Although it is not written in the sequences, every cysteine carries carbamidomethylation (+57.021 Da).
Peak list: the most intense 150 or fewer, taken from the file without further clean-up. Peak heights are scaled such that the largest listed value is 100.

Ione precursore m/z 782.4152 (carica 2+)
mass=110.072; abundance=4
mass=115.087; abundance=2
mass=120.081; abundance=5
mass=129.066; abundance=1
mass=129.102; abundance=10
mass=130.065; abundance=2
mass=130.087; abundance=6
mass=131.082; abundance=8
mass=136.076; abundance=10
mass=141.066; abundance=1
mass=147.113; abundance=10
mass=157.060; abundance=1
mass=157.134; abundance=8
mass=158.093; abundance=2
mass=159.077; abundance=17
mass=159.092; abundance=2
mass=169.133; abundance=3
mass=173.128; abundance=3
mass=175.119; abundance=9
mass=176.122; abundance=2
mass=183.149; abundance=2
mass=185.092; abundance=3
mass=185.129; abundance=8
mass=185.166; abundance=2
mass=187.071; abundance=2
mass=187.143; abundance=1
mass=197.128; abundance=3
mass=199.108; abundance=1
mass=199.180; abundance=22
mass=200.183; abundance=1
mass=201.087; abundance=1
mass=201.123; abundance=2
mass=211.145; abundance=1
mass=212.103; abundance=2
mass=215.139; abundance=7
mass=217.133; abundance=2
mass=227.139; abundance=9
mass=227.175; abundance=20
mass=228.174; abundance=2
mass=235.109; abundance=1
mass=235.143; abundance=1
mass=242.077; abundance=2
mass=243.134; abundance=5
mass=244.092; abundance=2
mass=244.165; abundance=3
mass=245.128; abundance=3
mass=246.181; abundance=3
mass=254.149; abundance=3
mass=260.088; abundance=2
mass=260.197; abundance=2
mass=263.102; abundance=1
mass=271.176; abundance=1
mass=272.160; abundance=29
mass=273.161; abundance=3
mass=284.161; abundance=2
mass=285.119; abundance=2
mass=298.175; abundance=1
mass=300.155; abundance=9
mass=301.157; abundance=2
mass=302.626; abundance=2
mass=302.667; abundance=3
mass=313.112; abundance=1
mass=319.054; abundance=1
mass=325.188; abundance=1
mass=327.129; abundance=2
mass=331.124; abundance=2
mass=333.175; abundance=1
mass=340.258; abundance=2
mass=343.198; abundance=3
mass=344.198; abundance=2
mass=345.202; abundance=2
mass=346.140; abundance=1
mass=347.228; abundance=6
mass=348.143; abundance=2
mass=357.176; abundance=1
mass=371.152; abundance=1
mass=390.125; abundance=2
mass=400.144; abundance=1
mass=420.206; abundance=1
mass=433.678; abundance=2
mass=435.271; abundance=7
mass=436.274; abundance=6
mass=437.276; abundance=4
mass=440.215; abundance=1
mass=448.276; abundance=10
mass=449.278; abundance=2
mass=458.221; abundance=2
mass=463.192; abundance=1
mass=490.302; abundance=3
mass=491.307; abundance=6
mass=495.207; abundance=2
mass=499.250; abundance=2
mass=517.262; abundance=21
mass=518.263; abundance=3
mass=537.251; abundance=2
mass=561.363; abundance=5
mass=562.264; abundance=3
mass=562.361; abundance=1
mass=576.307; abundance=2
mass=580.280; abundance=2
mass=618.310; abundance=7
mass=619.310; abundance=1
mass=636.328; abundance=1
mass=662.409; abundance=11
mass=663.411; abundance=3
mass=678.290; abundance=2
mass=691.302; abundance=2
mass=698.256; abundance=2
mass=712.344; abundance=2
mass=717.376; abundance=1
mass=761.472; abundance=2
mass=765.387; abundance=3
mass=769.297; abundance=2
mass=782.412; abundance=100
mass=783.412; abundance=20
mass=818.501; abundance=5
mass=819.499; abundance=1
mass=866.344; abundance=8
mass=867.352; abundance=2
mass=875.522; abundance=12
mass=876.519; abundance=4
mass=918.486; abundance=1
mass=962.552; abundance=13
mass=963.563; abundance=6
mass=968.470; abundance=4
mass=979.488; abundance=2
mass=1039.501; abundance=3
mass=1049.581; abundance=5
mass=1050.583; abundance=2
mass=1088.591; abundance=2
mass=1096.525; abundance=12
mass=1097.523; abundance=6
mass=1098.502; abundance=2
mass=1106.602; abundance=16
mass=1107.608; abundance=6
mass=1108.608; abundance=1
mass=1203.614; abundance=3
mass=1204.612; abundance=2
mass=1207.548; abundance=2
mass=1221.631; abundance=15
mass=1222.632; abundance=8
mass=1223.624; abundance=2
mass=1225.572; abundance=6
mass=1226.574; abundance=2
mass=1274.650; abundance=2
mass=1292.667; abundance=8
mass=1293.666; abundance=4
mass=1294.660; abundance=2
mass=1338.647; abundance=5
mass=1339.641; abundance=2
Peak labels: 147.113 -> y(1) +K, 260.197 -> y(2) +L, 347.228 -> y(3) +S, 448.276 -> y(4) +T, 561.363 -> y(5) +L, 662.409 -> y(6) +T, 761.472 -> y(7) +V, 818.501 -> y(8) +G, 875.522 -> y(9) +G, 962.552 -> y(10) +S, 1049.581 -> y(11) +S, 1106.602 -> y(12) +G, 1221.631 -> y(13) +D, 1292.667 -> y(14) +A, 159.077 -> b(2) +SA, 272.160 -> b(3) +L, 343.198 -> b(4) +A, 458.221 -> b(5) +D, 129.102 -> y(1)-H2O, 130.087 -> y(1)-NH3, 1088.591 -> y(12)-H2O, 1203.614 -> y(13)-H2O, 1274.650 -> y(14)-H2O, 141.066 -> b(2)-H2O, 254.149 -> b(3)-H2O, 325.188 -> b(4)-H2O, 440.215 -> b(5)-H2O, 131.082 -> a(2), 244.165 -> a(3), 782.412 -> parent++, 242.077 -> internal DGS-H2O, 244.092 -> internal ADG, 260.088 -> internal DGS, 300.155 -> internal LAD, 331.124 -> internal ADGS, 357.176 -> internal LADG, 273.161 -> b(3) M+1, 301.157 -> internal LAD M+1, 449.278 -> y(4) M+1, 562.361 -> y(5) M+1, 663.411 -> y(6) M+1, 819.499 -> y(8) M+1, 876.519 -> y(9) M+1, 963.563 -> y(10) M+1, 1050.583 -> y(11) M+1, 1107.608 -> y(12) M+1, 1108.608 -> y(12) M+2, 1204.612 -> y(13)-H2O M+1, 1222.632 -> y(13) M+1, 1293.666 -> y(14) M+1, 1294.660 -> y(14) M+2
ID: SALADGSSGGVTLTSLK - 99%
Modifications: none; Calculated mass: 1562.8152 Da; Error: +0.4 ppm; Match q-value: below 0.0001; Measured neutral mass: 1562.816 Da; Stretches of unproven order: S1-A2

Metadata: organism=Echinococcus multilocularis. Enzyme: trypsin. Frag. method: HCD.